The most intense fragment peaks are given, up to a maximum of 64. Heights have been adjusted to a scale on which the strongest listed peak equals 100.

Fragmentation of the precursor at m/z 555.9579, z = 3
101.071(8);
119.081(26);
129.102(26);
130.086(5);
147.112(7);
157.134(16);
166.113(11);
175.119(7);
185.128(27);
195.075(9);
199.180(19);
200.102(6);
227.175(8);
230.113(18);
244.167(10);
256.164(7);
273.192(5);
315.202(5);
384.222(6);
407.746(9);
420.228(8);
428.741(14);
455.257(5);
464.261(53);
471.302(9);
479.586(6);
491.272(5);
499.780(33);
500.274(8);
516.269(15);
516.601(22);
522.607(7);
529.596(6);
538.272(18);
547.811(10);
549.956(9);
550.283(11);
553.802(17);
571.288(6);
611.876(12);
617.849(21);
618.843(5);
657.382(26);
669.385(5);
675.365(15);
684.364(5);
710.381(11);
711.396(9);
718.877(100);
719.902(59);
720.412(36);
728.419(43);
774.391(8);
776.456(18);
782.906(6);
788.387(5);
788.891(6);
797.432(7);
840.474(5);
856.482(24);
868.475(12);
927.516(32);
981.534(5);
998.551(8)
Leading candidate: TQSDKYELIAGERR
Certainty: 99%
Runners-up: none
Elemental formula: C70H116N22O25
Error: +2.2 ppm
Cleavages seen: 8 of 13
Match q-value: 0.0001
From protein: ParB-like partition protein (Amuc_0133, B2ULT3)
Position in protein: 77-90
Protein's organism: Akkermansia muciniphila
Neutral mass: 1664.852 Da
Peak assignments: 175.119: y1; 166.113: y2++; 407.746: y7++; 553.802: y9++; 617.849: y10++; 675.365: y11++; 718.877: y12++; 479.586: y12+++; 782.906: y13++; 230.113: b2; 571.288: y5-NH3; 774.391: y13-NH3++; 549.956: parent-H2O+++; 550.283: parent-NH3+++; 101.071: immonium Q
Looks chimeric with: LAAQAWRAPK (2+), giving 147.112: y1; 185.128: b2; 244.167: y2; 256.164: b3; 315.202: y3; 384.222: b4; 455.257: b5; 471.302: y4; 657.382: y5; 728.419: y6; 856.482: y7; 868.475: b8; 927.516: y8; 998.551: y9

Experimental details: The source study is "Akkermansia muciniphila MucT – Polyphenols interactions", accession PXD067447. Sample species: Akkermansia muciniphila ATCC BAA-835. Proteins were proteolysed with trypsin. Instrument: Orbitrap Exploris 480; fragmentation: HCD.